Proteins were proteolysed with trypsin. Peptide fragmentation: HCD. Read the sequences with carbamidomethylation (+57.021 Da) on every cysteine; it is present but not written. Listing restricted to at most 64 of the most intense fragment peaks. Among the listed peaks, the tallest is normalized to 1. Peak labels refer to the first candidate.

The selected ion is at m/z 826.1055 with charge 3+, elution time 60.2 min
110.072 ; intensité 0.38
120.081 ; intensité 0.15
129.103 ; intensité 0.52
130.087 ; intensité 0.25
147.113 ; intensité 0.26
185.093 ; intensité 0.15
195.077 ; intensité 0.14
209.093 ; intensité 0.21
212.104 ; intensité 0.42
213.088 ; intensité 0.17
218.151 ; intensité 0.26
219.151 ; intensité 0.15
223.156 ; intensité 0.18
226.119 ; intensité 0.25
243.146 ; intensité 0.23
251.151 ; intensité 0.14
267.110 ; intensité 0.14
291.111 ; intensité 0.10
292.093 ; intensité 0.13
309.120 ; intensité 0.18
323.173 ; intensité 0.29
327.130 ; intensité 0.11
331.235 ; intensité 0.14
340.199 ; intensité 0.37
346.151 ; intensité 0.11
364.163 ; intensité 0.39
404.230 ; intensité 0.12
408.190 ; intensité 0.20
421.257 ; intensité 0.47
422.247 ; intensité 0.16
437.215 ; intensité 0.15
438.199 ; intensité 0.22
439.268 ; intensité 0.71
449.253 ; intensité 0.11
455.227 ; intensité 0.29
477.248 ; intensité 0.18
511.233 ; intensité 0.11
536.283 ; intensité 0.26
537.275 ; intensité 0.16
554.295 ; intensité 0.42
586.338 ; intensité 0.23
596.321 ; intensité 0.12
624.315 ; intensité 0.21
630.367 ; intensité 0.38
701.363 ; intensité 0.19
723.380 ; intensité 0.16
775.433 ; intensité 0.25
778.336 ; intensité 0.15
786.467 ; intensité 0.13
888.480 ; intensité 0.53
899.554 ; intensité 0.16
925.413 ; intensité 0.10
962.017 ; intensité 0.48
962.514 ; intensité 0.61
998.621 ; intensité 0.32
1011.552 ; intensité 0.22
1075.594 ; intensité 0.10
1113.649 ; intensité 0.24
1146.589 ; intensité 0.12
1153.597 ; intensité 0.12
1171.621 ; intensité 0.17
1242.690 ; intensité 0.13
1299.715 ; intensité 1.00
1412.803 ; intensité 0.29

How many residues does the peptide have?
22 residues.

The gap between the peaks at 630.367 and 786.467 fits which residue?
A residue mass of 156.101, that of arginine (R), matches the observed gap of 156.100.

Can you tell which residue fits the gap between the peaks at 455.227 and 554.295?
They sit 99.068 apart, and that matches valine (V) (residue mass 99.068).

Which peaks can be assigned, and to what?
147.11,y1
218.15,y2
331.24,y3
630.37,y6
786.47,y7
899.55,y8
998.62,y9
1113.65,y10
1242.69,y11
1299.72,y12
1412.80,y13
775.43,y14²⁺
888.48,y16²⁺
962.02,y17²⁺
1011.55,y18²⁺
1075.59,y19²⁺
213.09,b2
327.13,b3
455.23,b4
554.30,b5
701.36,b6
129.10,y1-H2O
130.09,y1-NH3
195.08,b2-H2O
309.12,b3-H2O
437.22,b4-H2O
438.20,b4-NH3
536.28,b5-H2O
537.28,b5-NH3
185.09,a2
212.10,int(PN)
223.16,int(HI-CO)
243.15,int(NK)
251.15,int(HI)
267.11,int(EH)
340.20,int(PNK)
346.15,int(PEH-H2O)
364.16,int(PEH)
439.27,int(PNKV)
477.25,int(PEHI)
511.23,int(FPEH)
586.34,int(PNKVF)
110.07,imm. H
120.08,imm. F
962.51,y17²⁺+i

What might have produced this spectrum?
DPNKVFPEHIGEDVLRPAMLAK
Certainty: very high

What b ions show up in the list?
b2, b3, b4, b5 and b6.

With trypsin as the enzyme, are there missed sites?
1, located after K4.

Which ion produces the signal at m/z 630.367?
m/z 630.367: y6, the last 6 residues (PAMLAK), charge 1+.

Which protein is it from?
KIF-binding protein (KIFBP, Q96EK5), residues 526 to 547.